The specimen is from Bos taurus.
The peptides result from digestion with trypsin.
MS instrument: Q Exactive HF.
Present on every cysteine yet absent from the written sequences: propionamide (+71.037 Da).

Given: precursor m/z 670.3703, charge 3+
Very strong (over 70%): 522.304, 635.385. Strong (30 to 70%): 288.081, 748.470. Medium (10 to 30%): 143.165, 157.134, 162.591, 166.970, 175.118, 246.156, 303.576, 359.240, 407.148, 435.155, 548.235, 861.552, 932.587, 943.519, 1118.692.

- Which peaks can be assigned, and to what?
  - 175.118: y1
- 246.156: y2
- 359.240: y3
- 522.304: y4
- 635.385: y5
- 748.470: y6
- 861.552: y7
- 932.587: y8
- 1118.692: y10
- 288.081: b3
- 435.155: b4
- 548.235: b5

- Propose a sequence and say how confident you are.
  DGDFILTESVAILLYLAR
Match probability: 0.99

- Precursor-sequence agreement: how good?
  Error +0.5 ppm vs. calculated m/z 670.3700.

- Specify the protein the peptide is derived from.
  Glutathione S-transferase theta-1 (GSTT1, Q2NL00), residues 59 to 76.

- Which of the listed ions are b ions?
  b3, b4 and b5.